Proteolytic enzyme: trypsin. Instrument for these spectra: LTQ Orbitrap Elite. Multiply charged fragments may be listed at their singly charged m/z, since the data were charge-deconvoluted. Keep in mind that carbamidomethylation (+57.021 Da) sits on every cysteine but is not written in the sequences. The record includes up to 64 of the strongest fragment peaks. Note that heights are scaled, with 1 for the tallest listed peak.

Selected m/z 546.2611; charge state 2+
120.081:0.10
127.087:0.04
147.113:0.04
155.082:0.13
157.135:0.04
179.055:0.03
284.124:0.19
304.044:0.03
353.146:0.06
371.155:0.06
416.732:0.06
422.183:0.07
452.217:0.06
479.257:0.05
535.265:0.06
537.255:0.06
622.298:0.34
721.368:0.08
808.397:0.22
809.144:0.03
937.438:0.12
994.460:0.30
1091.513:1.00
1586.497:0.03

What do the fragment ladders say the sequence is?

The precursor ion (m/z 546.2611, charge 2+) has a neutral mass of 1090.508 Da.

Beginning at water plus a proton (19.018), read the y ions from the C-terminus:
y(n) 422.183: +403.165 = a gap, not read here
y(n) 535.265: +113.082 = L/I
y(n) 622.298: +87.033 = S
y(n) 721.368: +99.070 = V
y(n) 808.397: +87.029 = S
y(n) 937.438: +129.041 = E
y(n) 994.460: +57.022 = G
Taking the last y ion from MH+ leaves 97.05 = P

For the b series, read from the N-terminus and start from a proton (1.007):
b2 155.082: +154.075 = possibly G + P
b3 284.124: +129.042 = E
b4 371.155: +87.031 = S

From these steps alone: PGESVSL<403.165>. Mass does not tell L from I, so L stands for either.

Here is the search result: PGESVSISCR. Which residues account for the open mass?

403.165: SC[Carbamidomethyl]R, 403.164 by calculation
The peptide's calculated mass is 1090.508 Da.

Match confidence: confident
Matched peaks: 127.087 -> a(2), 155.082 -> b(2), 284.124 -> b(3), 353.146 -> b(4)-H2O, 371.155 -> b(4), 422.183 -> y(3), 452.217 -> b(5)-H2O, 535.265 -> y(4), 537.255 -> precursor-H2O++, 622.298 -> y(5), 721.368 -> y(6), 808.397 -> y(7), 937.438 -> y(8), 994.460 -> y(9), 1091.513 -> precursor